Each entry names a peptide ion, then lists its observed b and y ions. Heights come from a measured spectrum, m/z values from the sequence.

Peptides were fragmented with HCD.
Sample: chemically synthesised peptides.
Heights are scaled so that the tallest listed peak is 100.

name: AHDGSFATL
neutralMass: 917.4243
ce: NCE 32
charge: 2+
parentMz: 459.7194
msms:
- {mz: 132.102, intensity: 100, label: "y1"}
- {mz: 686.289, intensity: 95, label: "b7"}
- {mz: 209.103, intensity: 89, label: "b2"}
- {mz: 233.150, intensity: 85, label: "y2"}
- {mz: 615.252, intensity: 70, label: "b6"}
- {mz: 468.184, intensity: 17, label: "b5"}
- {mz: 787.337, intensity: 16, label: "b8"}
- {mz: 324.130, intensity: 9, label: "b3"}
- {mz: 308.130, intensity: 3, label: "b6^2"}
- {mz: 394.172, intensity: 2, label: "b8^2"}

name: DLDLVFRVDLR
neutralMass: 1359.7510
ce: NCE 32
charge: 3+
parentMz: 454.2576
msms:
- {mz: 288.203, intensity: 100, label: "y2"}
- {mz: 566.827, intensity: 56, label: "y9^2"}
- {mz: 509.314, intensity: 20, label: "y8^2"}
- {mz: 229.118, intensity: 17, label: "b2"}
- {mz: 175.119, intensity: 13, label: "y1"}
- {mz: 403.230, intensity: 10, label: "y3"}
- {mz: 403.238, intensity: 10, label: "y6^2"}
- {mz: 452.772, intensity: 9, label: "y7^2"}
- {mz: 344.145, intensity: 6, label: "b3"}
- {mz: 623.369, intensity: 5, label: "y10^2"}
- {mz: 502.298, intensity: 3, label: "y4"}
- {mz: 958.536, intensity: 2, label: "b8"}
- {mz: 329.703, intensity: 1, label: "y5^2"}

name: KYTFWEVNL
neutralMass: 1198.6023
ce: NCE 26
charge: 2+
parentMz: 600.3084
msms:
- {mz: 954.472, intensity: 100, label: "b7"}
- {mz: 855.404, intensity: 91, label: "b6"}
- {mz: 246.145, intensity: 74, label: "y2"}
- {mz: 1068.515, intensity: 46, label: "b8"}
- {mz: 726.361, intensity: 36, label: "b5"}
- {mz: 132.102, intensity: 28, label: "y1"}
- {mz: 540.282, intensity: 22, label: "b4"}
- {mz: 393.213, intensity: 11, label: "b3"}
- {mz: 345.213, intensity: 10, label: "y3"}
- {mz: 428.205, intensity: 10, label: "b6^2"}
- {mz: 660.335, intensity: 6, label: "y5"}
- {mz: 474.256, intensity: 6, label: "y4"}
- {mz: 292.166, intensity: 5, label: "b2"}
- {mz: 363.684, intensity: 5, label: "b5^2"}
- {mz: 477.740, intensity: 4, label: "b7^2"}
- {mz: 534.761, intensity: 2, label: "b8^2"}
- {mz: 807.404, intensity: 2, label: "y6"}

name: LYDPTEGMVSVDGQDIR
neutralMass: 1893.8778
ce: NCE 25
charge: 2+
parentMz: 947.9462
msms:
- {mz: 752.359, intensity: 100, label: "y14^2"}
- {mz: 889.437, intensity: 43, label: "y8"}
- {mz: 1176.568, intensity: 33, label: "y11"}
- {mz: 809.872, intensity: 31, label: "y15^2"}
- {mz: 1503.711, intensity: 21, label: "y14"}
- {mz: 988.506, intensity: 19, label: "y9"}
- {mz: 703.337, intensity: 15, label: "y6"}
- {mz: 588.310, intensity: 12, label: "y5"}
- {mz: 1006.455, intensity: 11, label: "b9"}
- {mz: 392.182, intensity: 11, label: "b3"}
- {mz: 1305.610, intensity: 11, label: "y12"}
- {mz: 719.325, intensity: 11, label: "b6"}
- {mz: 288.203, intensity: 10, label: "y2"}
- {mz: 1618.738, intensity: 10, label: "y15"}
- {mz: 907.387, intensity: 9, label: "b8"}
- {mz: 802.405, intensity: 7, label: "y7"}
- {mz: 1119.546, intensity: 7, label: "y10"}
- {mz: 175.119, intensity: 7, label: "y1"}
- {mz: 891.404, intensity: 6, label: "y16^2"}
- {mz: 1406.658, intensity: 5, label: "y13"}
- {mz: 776.346, intensity: 5, label: "b7"}
- {mz: 277.155, intensity: 4, label: "b2"}
- {mz: 403.230, intensity: 2, label: "y3"}
- {mz: 1093.487, intensity: 2, label: "b10"}
- {mz: 1607.689, intensity: 2, label: "b15"}
- {mz: 590.282, intensity: 2, label: "b5"}

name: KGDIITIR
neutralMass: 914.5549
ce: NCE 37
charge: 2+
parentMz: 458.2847
msms:
- {mz: 787.467, intensity: 100, label: "y7"}
- {mz: 615.419, intensity: 65, label: "y5"}
- {mz: 175.119, intensity: 39, label: "y1"}
- {mz: 502.335, intensity: 36, label: "y4"}
- {mz: 730.446, intensity: 26, label: "y6"}
- {mz: 389.251, intensity: 22, label: "y3"}
- {mz: 301.151, intensity: 12, label: "b3"}
- {mz: 288.203, intensity: 7, label: "y2"}
- {mz: 186.124, intensity: 4, label: "b2"}
- {mz: 414.235, intensity: 4, label: "b4"}
- {mz: 371.229, intensity: 3, label: "b7^2"}
- {mz: 628.366, intensity: 1, label: "b6"}
- {mz: 527.319, intensity: 1, label: "b5"}
- {mz: 741.451, intensity: 1, label: "b7"}

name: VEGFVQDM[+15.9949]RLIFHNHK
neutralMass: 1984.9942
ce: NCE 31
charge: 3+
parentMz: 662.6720
msms:
- {mz: 879.449, intensity: 100, label: "y14^2"}
- {mz: 229.118, intensity: 51, label: "b2"}
- {mz: 943.970, intensity: 35, label: "y15^2"}
- {mz: 777.404, intensity: 30, label: "y12^2"}
- {mz: 147.113, intensity: 26, label: "y1"}
- {mz: 286.140, intensity: 23, label: "b3"}
- {mz: 727.870, intensity: 20, label: "y11^2"}
- {mz: 606.327, intensity: 15, label: "y9^2"}
- {mz: 284.172, intensity: 15, label: "y2"}
- {mz: 398.215, intensity: 12, label: "y3"}
- {mz: 398.217, intensity: 12, label: "y6^2"}
- {mz: 433.208, intensity: 5, label: "b4"}
- {mz: 682.342, intensity: 5, label: "y5"}
- {mz: 663.840, intensity: 5, label: "y10^2"}
- {mz: 535.274, intensity: 5, label: "y4"}

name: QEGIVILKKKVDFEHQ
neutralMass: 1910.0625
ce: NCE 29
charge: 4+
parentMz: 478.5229
msms:
- {mz: 147.076, intensity: 100, label: "y1"}
- {mz: 551.994, intensity: 45, label: "y14^3"}
- {mz: 495.293, intensity: 44, label: "y12^3"}
- {mz: 636.359, intensity: 36, label: "y10^2"}
- {mz: 560.246, intensity: 34, label: "y4"}
- {mz: 742.435, intensity: 25, label: "y12^2"}
- {mz: 589.005, intensity: 22, label: "b15^3"}
- {mz: 692.901, intensity: 20, label: "y11^2"}
- {mz: 579.817, intensity: 18, label: "y9^2"}
- {mz: 284.135, intensity: 16, label: "y2"}
- {mz: 675.273, intensity: 14, label: "y5"}
- {mz: 462.270, intensity: 14, label: "y11^3"}
- {mz: 515.769, intensity: 9, label: "y8^2"}
- {mz: 774.342, intensity: 8, label: "y6"}
- {mz: 413.178, intensity: 6, label: "y3"}
- {mz: 532.987, intensity: 6, label: "y13^3"}
- {mz: 902.437, intensity: 4, label: "y7"}
- {mz: 424.575, intensity: 4, label: "y10^3"}
- {mz: 258.108, intensity: 4, label: "b2"}